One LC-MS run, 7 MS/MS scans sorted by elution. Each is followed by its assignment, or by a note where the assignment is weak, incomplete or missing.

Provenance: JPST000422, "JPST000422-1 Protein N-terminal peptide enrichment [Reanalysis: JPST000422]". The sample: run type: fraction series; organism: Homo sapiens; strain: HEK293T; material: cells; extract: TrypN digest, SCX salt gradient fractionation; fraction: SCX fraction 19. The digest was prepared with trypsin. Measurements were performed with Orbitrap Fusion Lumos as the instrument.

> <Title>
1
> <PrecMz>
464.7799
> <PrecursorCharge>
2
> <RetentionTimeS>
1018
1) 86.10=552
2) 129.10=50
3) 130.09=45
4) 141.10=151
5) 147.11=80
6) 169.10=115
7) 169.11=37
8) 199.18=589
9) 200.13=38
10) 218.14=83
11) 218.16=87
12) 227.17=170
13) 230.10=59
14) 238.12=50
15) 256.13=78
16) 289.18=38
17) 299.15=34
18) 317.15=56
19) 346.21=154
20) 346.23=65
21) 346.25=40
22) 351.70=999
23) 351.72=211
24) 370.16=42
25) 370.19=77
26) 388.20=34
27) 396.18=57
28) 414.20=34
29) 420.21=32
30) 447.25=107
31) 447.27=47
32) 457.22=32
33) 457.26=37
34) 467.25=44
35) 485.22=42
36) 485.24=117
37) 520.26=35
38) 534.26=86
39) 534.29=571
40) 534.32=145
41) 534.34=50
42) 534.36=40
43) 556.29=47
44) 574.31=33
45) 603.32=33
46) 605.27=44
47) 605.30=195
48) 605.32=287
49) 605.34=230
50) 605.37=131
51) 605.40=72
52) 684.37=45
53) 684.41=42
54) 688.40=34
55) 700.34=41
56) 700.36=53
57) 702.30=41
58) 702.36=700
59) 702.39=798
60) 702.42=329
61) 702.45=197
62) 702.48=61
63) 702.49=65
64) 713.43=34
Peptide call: not identified

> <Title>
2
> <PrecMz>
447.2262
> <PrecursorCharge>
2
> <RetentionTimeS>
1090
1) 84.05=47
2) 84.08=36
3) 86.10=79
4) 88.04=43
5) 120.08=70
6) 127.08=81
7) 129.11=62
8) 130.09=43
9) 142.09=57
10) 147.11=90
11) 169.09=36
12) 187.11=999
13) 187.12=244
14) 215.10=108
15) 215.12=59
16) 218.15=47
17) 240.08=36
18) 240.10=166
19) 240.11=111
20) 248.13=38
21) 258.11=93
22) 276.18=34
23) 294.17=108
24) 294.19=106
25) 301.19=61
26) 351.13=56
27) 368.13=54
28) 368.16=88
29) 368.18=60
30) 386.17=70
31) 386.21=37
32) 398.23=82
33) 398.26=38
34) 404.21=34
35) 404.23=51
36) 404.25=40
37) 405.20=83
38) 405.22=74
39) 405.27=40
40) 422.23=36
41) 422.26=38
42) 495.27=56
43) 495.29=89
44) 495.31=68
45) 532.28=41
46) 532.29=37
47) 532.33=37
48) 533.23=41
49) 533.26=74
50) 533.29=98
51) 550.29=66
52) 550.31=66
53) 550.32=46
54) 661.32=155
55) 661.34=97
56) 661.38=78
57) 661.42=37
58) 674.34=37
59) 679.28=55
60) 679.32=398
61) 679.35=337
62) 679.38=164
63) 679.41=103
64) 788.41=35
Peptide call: none found

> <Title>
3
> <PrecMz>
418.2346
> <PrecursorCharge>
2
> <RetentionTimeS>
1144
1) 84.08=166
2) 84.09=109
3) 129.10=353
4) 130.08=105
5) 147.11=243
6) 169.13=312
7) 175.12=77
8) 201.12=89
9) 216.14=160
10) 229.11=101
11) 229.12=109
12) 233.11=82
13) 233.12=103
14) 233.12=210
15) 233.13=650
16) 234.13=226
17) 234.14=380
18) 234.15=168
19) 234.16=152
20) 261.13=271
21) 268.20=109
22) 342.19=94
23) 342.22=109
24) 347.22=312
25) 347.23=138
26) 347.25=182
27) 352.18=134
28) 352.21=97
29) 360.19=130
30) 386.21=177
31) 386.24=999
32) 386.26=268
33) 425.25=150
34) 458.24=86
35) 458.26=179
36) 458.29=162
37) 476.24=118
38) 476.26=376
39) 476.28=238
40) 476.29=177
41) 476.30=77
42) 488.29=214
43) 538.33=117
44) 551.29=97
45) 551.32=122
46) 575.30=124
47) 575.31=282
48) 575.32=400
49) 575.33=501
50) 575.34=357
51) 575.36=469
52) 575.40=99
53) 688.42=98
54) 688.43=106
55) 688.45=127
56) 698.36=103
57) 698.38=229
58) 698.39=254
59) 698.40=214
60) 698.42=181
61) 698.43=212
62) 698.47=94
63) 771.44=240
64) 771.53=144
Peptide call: M(+15.99)LVELSK
Probability: 85%
Alternatives: LM(+15.99)VELSK 10%
Calculated monoisotopic mass: 834.4521 Da
Intensity explained: 35%
Fragment matches (best match):
ion	m/z
imm K-NH3	84.08
y1	147.11
y2-H2O	216.14
a2	233.13
a2 isotope	234.13
y2	234.14
b2	261.13
b3-H2O	342.19
y3	347.23
b3	360.19
prec-CH4SO++	386.24
b4-CH4SO	425.25
y4-H2O	458.26
y4	476.28
b5-CH4SO	538.33
y5	575.34
y6	688.43

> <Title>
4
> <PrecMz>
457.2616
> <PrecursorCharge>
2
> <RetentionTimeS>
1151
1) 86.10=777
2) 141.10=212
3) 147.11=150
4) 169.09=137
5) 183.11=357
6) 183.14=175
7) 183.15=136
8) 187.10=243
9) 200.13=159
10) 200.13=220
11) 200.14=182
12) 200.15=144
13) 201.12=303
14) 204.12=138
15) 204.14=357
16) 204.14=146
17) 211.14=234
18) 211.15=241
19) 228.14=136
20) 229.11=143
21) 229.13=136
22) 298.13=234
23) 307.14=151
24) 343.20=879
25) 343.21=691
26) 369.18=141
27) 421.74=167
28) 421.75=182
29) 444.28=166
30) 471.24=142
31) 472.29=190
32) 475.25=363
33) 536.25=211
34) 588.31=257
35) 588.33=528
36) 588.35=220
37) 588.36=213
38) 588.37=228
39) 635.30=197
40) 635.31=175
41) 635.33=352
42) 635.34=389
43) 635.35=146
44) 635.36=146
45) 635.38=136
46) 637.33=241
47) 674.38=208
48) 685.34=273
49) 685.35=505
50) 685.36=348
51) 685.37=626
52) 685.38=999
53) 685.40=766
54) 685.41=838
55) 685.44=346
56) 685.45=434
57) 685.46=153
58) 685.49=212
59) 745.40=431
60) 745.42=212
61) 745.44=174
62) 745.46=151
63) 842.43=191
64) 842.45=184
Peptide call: unknown

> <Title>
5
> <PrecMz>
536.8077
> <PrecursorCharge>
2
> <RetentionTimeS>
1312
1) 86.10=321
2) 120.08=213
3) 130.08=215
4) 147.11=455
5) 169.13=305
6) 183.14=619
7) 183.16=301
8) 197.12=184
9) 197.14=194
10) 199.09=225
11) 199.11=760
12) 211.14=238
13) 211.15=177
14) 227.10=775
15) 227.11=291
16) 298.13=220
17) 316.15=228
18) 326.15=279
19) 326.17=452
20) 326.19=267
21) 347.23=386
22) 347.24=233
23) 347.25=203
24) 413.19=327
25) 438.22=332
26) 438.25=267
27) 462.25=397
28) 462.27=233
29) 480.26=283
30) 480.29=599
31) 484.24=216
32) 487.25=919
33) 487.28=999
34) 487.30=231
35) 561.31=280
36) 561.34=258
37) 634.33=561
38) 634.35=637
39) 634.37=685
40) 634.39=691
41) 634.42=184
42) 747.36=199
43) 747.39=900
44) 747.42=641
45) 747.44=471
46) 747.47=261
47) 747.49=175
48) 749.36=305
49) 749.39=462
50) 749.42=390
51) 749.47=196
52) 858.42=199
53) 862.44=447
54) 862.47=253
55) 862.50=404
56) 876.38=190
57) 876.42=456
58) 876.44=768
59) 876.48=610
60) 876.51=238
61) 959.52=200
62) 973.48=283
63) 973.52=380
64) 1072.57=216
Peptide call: no confident match

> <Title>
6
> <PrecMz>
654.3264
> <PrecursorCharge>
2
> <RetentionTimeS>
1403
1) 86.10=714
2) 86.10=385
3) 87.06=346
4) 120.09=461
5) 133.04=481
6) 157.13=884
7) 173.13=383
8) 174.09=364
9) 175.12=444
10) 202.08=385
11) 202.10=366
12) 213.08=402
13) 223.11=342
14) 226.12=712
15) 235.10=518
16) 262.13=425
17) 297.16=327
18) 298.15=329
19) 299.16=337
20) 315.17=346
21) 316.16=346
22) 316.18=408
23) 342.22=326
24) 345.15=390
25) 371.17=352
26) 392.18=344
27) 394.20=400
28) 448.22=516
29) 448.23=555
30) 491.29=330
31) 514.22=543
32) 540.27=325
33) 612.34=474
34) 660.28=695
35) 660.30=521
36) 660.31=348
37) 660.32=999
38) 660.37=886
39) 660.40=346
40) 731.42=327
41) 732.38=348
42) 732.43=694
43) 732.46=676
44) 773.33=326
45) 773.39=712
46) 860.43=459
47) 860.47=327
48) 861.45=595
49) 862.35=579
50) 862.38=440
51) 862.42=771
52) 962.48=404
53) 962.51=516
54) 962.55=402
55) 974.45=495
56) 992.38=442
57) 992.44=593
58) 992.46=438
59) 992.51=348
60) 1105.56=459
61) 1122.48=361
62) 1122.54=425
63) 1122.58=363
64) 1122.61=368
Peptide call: no confident match

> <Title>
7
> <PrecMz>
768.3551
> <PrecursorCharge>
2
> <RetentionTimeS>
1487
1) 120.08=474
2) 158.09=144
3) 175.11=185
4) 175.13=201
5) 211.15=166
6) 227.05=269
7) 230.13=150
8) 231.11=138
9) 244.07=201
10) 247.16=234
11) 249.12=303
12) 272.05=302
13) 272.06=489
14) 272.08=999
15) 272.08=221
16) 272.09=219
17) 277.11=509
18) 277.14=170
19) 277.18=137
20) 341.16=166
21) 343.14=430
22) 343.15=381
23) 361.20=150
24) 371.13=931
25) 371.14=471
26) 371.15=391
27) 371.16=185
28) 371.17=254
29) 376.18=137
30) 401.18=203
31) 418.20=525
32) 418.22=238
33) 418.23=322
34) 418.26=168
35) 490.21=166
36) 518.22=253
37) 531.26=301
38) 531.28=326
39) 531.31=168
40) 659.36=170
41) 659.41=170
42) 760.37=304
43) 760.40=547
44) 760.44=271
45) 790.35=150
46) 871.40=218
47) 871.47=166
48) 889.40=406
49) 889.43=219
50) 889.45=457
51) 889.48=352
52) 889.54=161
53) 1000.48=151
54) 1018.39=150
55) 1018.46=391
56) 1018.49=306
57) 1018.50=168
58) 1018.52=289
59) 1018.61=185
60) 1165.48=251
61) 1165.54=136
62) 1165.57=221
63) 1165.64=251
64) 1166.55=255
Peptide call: no reliable match